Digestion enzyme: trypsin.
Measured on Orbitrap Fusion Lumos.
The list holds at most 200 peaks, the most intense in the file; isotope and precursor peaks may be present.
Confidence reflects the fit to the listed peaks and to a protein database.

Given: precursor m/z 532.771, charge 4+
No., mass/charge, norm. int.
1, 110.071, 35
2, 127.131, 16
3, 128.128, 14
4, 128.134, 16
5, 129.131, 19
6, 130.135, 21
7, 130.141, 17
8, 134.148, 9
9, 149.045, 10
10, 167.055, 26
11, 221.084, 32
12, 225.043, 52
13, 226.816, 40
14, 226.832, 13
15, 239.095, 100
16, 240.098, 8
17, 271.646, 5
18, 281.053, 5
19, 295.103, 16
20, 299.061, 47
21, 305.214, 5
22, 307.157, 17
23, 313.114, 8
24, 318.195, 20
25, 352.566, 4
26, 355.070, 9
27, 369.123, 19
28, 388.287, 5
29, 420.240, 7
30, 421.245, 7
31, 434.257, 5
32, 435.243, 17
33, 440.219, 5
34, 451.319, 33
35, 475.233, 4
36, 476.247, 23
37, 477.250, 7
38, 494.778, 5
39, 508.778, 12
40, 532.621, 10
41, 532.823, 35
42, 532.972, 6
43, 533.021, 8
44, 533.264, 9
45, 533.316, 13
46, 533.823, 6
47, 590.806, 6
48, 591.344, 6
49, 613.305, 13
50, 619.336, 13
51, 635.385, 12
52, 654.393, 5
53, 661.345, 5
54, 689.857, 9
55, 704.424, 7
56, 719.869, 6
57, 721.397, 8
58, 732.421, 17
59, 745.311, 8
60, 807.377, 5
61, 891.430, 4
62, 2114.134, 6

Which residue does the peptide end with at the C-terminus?
Arginine, symbol R.

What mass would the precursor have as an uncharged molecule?
The expression (m/z − 1.00728) × 4 evaluates to 2127.055 Da.

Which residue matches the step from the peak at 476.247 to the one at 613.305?
Delta = 137.058; match: histidine (H) (residue mass 137.059).

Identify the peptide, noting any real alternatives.
[+304.2071]-EQGLHFYAAGHHATER
Reliability: 99%

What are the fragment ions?
110.071 = imm. H | 127.131 = reporter | 128.128 = reporter | 128.134 = reporter | 129.131 = reporter | 130.135 = reporter | 130.141 = reporter | 134.148 = reporter | 305.214 = whole tag | 307.157 = y5²⁺ | 434.257 = b1 | 435.243 = b5²⁺ | 475.233 = y9²⁺ | 476.247 = y4 | 477.250 = y4+i | 508.778 = b6²⁺ | 591.344 = a3 | 613.305 = y5 | 619.336 = b3 | 661.345 = b9²⁺ | 689.857 = b10²⁺ | 704.424 = a4 | 732.421 = b4

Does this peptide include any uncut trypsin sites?
It has none.